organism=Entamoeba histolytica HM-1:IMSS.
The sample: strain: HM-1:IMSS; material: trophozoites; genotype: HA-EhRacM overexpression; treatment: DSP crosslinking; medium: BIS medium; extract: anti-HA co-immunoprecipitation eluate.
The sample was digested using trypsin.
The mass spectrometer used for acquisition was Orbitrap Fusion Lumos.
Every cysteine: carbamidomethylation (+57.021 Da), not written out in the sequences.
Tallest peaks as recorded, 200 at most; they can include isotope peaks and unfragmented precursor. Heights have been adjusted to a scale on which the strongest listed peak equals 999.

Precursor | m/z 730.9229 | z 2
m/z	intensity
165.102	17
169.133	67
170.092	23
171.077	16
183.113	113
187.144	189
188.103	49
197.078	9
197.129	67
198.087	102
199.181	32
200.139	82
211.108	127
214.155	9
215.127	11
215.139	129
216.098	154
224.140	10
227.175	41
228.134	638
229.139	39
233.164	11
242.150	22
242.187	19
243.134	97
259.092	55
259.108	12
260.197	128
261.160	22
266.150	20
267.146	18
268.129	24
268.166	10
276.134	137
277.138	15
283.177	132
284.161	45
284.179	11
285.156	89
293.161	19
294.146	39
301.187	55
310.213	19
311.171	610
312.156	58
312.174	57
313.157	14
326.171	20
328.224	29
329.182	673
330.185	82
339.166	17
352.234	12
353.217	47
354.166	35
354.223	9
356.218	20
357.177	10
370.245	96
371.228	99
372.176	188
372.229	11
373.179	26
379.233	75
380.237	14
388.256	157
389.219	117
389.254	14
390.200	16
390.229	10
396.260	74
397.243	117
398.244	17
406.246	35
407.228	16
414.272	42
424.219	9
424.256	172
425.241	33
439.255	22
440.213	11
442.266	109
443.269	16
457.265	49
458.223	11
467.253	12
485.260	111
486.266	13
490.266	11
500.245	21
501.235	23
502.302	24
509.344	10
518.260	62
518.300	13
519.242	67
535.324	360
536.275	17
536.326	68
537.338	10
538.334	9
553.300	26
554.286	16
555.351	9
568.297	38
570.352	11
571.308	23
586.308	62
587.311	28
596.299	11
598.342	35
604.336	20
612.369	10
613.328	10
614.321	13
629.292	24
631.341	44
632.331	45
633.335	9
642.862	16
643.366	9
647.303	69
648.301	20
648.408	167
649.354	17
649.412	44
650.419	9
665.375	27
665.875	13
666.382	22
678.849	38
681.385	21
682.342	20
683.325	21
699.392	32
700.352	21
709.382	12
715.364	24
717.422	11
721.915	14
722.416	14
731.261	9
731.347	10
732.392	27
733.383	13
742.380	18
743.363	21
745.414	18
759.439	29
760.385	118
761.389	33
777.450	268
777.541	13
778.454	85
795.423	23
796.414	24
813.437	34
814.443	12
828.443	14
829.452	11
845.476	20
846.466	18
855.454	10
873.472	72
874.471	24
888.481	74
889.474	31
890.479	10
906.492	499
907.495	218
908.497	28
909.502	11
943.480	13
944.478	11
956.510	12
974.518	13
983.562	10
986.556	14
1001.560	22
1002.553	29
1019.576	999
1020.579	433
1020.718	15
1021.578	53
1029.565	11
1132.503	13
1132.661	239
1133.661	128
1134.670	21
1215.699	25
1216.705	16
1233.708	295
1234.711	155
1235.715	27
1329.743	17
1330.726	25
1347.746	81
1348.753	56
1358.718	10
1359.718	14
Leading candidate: INTILEEIFQIK
Confidence: 0.99
Next best: n/a
Modifications: none
Calculated monoisotopic mass: 1459.8286 Da
Mass error: +1.8 ppm
Backbone bonds with an ion: 10 of 11
Order not shown by the fragments: I11-K12
Peak assignments: 187.144 [int TI-CO], 188.103 [int NT-CO], 197.129 [int TI-H2O], 198.087 [int NT-H2O], 199.181 [int IL-CO], 200.139 [a2], 211.108 [b2-NH3], 214.155 [int QI-CO], 215.139 [int TI], 216.098 [int NT], 227.175 [int IL], 228.134 [b2], 229.139 [b2 M+1], 233.164 [int IF-CO], 242.150 [int QI], 242.187 [y2-H2O], 243.134 [int LE], 259.092 [int EE], 260.197 [y2], 261.160 [int IF], 276.134 [int FQ], 277.138 [int FQ M+1], 301.187 [a3], 310.213 [int TIL-H2O], 311.171 [b3-H2O], 312.156 [b3-NH3], 312.174 [b3-H2O M+1], 313.157 [b3-NH3 M+1], 328.224 [int TIL], 329.182 [b3], 330.185 [b3 M+1], 354.166 [int LEE-H2O], 356.218 [int ILE], 370.245 [y3-H2O], 371.228 [y3-NH3], 372.176 [int LEE], 372.229 [y3-NH3 M+1], 373.179 [int LEE M+1], 388.256 [y3], 389.219 [int IFQ], 390.200 [int EIF], 414.272 [a4], 424.256 [b4-H2O], 425.241 [b4-NH3], 442.266 [b4], 443.269 [b4 M+1], 457.265 [int TILE], 485.260 [int ILEE], 486.266 [int ILEE M+1], 502.302 [int IFQI], 518.260 [int EIFQ], 518.300 [y4-NH3], 519.242 [int EEIF], 535.324 [y4], 536.326 [y4 M+1], 537.338 [b5-H2O], 555.351 [b5], 648.408 [y5], 649.412 [y5 M+1], 650.419 [y5 M+2], 665.375 [y11-H2O++], 665.875 [y11-H2O++ M+1], 721.915 [precursor-H2O++], 722.416 [precursor-H2O++ M+1], 759.439 [y6-H2O], 777.450 [y6], 778.454 [y6 M+1], 795.423 [b7-H2O], 796.414 [b7-NH3], 813.437 [b7], 814.443 [b7 M+1], 888.481 [y7-H2O], 906.492 [y7], 907.495 [y7 M+1], 908.497 [y7 M+2], 909.502 [y7 M+3], 1001.560 [y8-H2O], 1002.553 [y8-NH3], 1019.576 [y8], 1020.579 [y8 M+1], 1021.578 [y8 M+2], 1132.661 [y9], 1133.661 [y9 M+1], 1134.670 [y9 M+2], 1215.699 [y10-H2O], 1216.705 [y10-H2O M+1], 1233.708 [y10], 1234.711 [y10 M+1], 1235.715 [y10 M+2], 1329.743 [y11-H2O], 1330.726 [y11-NH3], 1347.746 [y11], 1348.753 [y11 M+1]